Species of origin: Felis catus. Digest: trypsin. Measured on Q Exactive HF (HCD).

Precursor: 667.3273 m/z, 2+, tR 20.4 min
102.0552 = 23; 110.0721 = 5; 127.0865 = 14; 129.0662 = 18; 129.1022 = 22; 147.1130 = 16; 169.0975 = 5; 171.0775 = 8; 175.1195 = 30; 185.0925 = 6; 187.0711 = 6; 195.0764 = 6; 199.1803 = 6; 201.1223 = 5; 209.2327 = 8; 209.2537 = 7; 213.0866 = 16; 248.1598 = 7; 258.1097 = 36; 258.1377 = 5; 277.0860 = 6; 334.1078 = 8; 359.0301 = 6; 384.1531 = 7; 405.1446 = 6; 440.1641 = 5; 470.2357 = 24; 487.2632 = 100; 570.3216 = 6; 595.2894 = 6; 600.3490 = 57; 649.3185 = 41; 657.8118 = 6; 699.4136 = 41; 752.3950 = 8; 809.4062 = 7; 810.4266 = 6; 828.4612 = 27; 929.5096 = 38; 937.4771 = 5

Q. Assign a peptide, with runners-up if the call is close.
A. AGEM[Oxidation]TEVLPSQR (99%)

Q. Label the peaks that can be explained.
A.
* 102.06 = E immonium
* 129.07 = b2
* 175.12 = y1
* 185.09 = int(PS)
* 187.07 = int(GE)
* 258.11 = b3
* 277.09 = int(EM[Oxidation])
* 334.11 = int(GEM[Oxidation])
* 405.14 = b4
* 470.24 = y4-NH3
* 487.26 = y4
* 600.35 = y5
* 699.41 = y6
* 828.46 = y7
* 929.51 = y8